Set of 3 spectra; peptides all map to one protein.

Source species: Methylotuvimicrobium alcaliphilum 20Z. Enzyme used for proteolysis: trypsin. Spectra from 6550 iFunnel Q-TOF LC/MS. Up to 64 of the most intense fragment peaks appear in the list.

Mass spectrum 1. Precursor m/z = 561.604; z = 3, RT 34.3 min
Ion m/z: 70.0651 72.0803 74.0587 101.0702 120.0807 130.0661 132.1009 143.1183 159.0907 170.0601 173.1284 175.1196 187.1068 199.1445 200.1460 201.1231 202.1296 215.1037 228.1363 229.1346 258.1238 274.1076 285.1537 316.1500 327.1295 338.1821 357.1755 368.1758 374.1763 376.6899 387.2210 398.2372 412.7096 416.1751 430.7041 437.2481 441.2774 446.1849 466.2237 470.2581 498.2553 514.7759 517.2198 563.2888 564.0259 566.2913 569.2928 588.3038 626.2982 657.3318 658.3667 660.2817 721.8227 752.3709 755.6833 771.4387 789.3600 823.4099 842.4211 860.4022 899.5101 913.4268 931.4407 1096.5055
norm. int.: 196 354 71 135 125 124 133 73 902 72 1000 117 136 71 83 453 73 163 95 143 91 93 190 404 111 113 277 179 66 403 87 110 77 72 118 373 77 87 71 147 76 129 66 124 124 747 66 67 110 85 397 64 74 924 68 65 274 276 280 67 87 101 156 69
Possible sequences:
* TVDVTASDAAWEVYR [99%]
What each peak is: imm. V (72.0803); a1 (74.0587); imm. W (159.0907); a2 (173.1284); y1 (175.1196); internal-VD-CO (187.1068); b2 (201.1231); internal-VD (215.1037); internal-AW (258.1238); b3 (316.1500); y2 (338.1821); y5-NH3++ (368.1758); y5++ (376.6899); y3 (437.2481); b5-H2O (498.2553); y4 (566.2913); b6-H2O (569.2928); y5 (752.3709); b8 (789.3600); y6 (823.4099); b9 (860.4022); b10-H2O (913.4268); b10 (931.4407); y9 (1096.5055)

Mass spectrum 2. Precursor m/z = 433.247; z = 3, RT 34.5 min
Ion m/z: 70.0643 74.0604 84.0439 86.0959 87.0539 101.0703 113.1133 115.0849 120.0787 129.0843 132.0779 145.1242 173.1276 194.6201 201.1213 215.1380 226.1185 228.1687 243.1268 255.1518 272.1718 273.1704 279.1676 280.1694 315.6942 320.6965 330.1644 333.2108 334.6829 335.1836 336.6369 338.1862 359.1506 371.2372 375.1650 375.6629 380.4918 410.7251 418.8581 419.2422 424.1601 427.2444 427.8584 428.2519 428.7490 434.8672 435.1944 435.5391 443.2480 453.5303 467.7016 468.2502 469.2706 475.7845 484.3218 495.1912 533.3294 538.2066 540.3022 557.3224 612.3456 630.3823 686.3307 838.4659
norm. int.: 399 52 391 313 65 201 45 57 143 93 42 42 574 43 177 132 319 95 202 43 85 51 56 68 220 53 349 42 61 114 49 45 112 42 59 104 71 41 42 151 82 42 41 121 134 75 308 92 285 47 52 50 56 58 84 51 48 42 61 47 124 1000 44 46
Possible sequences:
* SLELPQPTVSVK [99%]
What each peak is: imm. P (70.0643); y1++ (74.0604); imm. E-H2O (84.0439); imm. L/I (86.0959); imm. Q (101.0703); a2 (173.1276); b2 (201.1213); internal-PQ (226.1185); y2-H2O (228.1687); y6++ (315.6942); b3 (330.1644); y3 (333.2108); y8-H2O++ (419.2422); precursor-H2O+++ (427.2444); y8++ (428.2519); b4 (443.2480); y9-H2O++ (475.7845); y5 (533.3294); b5 (540.3022); y6 (630.3823); y8-NH3 (838.4659)

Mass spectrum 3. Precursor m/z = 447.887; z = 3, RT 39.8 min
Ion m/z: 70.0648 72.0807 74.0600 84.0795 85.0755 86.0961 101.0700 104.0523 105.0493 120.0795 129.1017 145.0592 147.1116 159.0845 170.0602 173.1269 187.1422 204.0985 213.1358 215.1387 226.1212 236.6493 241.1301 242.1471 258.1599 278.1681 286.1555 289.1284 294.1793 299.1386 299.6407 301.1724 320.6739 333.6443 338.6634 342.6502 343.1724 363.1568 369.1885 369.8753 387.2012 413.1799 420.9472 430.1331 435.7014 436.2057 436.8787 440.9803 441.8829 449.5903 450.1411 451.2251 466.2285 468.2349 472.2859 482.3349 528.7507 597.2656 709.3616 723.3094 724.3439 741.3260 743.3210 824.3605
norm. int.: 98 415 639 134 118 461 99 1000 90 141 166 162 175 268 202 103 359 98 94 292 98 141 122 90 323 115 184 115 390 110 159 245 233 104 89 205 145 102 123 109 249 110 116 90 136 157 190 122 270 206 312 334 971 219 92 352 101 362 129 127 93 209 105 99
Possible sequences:
* WVTITGSMGDFK [99%]
What each peak is: imm. V (72.0807); y1++ (74.0600); imm. K-NH3 (84.0795); imm. L/I (86.0961); imm. M (104.0523); imm. F (120.0795); y1-H2O (129.1017); internal-GS (145.0592); y1 (147.1116); internal-TI-CO (187.1422); internal-TI (215.1387); a2 (258.1599); b2 (286.1555); y2 (294.1793); y5++ (299.1386); y6-H2O++ (333.6443); y6++ (342.6502); b3-H2O (369.1885); b3 (387.2012); y8-NH3++ (413.1799); precursor-H2O+++ (441.8829); y4 (466.2285); y10++ (528.7507); y5 (597.2656); y7-H2O (723.3094); y7 (741.3260); y8-H2O (824.3605)

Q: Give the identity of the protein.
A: Particulate methane monooxygenase, B subunit (pmoB, G4SZ64).

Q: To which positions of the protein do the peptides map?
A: WVTITGSMGDFK (156-167), SLELPQPTVSVK (274-285), TVDVTASDAAWEVYR (361-375).

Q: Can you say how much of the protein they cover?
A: The protein has 414 residues and they cover 39 of them (9%).